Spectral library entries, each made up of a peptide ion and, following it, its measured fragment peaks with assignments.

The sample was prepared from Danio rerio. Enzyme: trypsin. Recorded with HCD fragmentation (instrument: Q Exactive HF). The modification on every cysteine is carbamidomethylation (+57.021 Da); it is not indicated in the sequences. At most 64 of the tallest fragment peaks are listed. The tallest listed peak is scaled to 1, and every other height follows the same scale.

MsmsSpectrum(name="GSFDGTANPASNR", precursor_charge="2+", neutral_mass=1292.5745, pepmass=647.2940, MZ=[161.174, 182.487, 197.244, 216.731, 217.126, 217.151, 223.109, 303.984, 315.435, 447.236, 544.285, 575.269, 658.330, 729.362, 830.410, 846.334, 887.440, 1002.460, 1284.709], ab=[0.101, 0.115, 0.110, 0.113, 0.228, 1.000, 0.176, 0.332, 0.113, 0.109, 0.674, 0.162, 0.267, 0.323, 0.255, 0.165, 0.200, 0.704, 0.148], annotation=["", "", "", "", "", "", "", "", "", "y4", "y5", "y11²⁺", "y6", "y7", "y8", "", "y9", "y10", ""])
How sure: almost certain, 99%

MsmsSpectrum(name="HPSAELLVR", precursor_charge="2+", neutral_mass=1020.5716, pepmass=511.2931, MZ=[147.112, 148.841, 157.133, 167.118, 175.118, 185.092, 195.113, 197.128, 213.033, 215.140, 217.570, 217.596, 218.149, 229.703, 235.118, 246.181, 254.770, 268.164, 294.181, 299.145, 300.069, 300.108, 303.992, 317.216, 339.023, 345.212, 365.217, 383.228, 414.271, 442.763, 467.021, 474.974, 475.970, 477.937, 478.933, 492.965, 493.240, 493.315, 495.946, 500.355, 502.287, 629.395, 687.363, 700.434, 769.456, 787.467, 884.514, 1032.302], ab=[0.096, 0.034, 0.043, 0.051, 0.100, 0.052, 0.056, 0.198, 0.397, 0.052, 0.270, 0.088, 0.115, 0.036, 0.355, 0.056, 0.037, 0.079, 0.251, 0.043, 0.025, 1.000, 0.101, 0.046, 0.035, 0.142, 0.316, 0.594, 0.431, 0.169, 0.053, 0.157, 0.067, 0.238, 0.077, 0.345, 0.062, 0.392, 0.505, 0.054, 0.355, 0.053, 0.060, 0.097, 0.116, 0.248, 0.428, 0.053], annotation=["", "", "", "", "y1", "", "", "", "", "", "", "", "", "", "b2", "", "", "", "", "", "", "", "", "", "", "", "", "", "", "y8²⁺", "", "", "", "", "", "", "", "", "", "y4", "parent-H2O²⁺", "y5", "", "y6", "y7-H2O", "y7", "y8", ""])
How sure: almost certain, 99%